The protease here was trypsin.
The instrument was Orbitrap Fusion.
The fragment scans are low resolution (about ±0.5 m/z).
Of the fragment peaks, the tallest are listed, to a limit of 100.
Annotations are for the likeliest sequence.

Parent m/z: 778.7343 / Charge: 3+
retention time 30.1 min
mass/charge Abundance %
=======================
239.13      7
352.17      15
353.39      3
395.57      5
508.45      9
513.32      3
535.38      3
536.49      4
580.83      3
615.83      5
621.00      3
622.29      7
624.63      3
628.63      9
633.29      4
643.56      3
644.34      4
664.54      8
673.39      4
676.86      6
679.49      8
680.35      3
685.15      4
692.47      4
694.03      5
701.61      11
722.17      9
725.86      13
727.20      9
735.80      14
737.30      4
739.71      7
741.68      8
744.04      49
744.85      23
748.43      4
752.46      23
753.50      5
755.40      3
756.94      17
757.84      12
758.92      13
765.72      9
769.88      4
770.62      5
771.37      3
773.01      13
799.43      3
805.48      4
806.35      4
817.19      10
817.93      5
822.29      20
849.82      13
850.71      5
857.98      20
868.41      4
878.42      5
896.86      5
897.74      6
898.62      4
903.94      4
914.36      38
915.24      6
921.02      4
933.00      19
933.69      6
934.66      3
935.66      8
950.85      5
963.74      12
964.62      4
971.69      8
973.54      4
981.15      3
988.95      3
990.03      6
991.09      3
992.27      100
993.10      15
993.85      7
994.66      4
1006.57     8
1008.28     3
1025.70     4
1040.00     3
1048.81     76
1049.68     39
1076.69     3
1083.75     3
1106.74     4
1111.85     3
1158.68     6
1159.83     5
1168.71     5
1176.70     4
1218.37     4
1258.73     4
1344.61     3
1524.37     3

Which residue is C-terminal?
Residue: arginine (R).

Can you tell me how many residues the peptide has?
Residue count: 21.

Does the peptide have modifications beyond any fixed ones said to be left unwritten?
Yes. Present: carbamidomethylation on C18.

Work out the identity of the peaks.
{"y4": 535.38, "y7": 914.36, "y11": 1344.61, "y12++": 701.61, "y13++": 765.72, "y14++": 822.29, "y17++": 963.74, "y18++": 992.27, "y19++": 1048.81, "b2": 239.13, "b3": 352.17, "b5": 508.45, "b8": 805.48, "b9": 933.69, "b12": 1176.70, "p-H2O+++": 773.01, "y7 13C": 915.24, "b9 13C": 934.66}

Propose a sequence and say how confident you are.
THIGVLALQGSVDEHLEC[Carbamidomethyl]LSR (prob. 99%)

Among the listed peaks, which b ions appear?
b2, b3, b5, b8, b9 and b12.

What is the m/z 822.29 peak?
Identity of m/z 822.29: y14++ - the last 14 residues (LQGSVDEHLECLSR), charge 2+.

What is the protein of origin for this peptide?
Pyridoxal 5'-phosphate synthase subunit PdxT (pdxT, A0ABT5UTQ0), residues 9 to 29.